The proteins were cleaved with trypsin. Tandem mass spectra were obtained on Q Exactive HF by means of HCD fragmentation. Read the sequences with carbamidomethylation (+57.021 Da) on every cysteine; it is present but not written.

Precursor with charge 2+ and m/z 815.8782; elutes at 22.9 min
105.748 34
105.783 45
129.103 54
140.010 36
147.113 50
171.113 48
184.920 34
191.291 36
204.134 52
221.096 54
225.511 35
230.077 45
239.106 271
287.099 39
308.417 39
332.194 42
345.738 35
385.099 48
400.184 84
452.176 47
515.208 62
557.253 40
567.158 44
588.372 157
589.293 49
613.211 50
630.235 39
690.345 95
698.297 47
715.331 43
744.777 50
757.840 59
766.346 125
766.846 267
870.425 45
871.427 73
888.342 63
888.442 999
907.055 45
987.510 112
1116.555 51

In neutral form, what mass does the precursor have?
1629.742 Da, i.e. (m/z − 1.00728) × 2.

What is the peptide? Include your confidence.
1. LGNDDEVPTTQEQGK - 99%

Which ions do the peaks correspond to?
y1-18 at 129.103; y1 at 147.113; b2 at 171.113; y2 at 204.134; int ND at 230.077; int GND at 287.099; y3 at 332.194; b4 at 400.184; b5 at 515.208; int PTTQE at 557.253; y5 at 589.293; y6 at 690.345; y8-18 at 870.425; y8 at 888.442; y9 at 987.510; y10 at 1116.555

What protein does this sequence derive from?
1-acyl-sn-glycerol-3-phosphate acyltransferase (At1g64355, Q8S9I8, Arabidopsis thaliana), residues 182 to 196.

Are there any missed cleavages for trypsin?
No missed sites.

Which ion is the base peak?
m/z 888.442 is identified as y8, representing the last 8 residues (PTTQEQGK), charge 1+.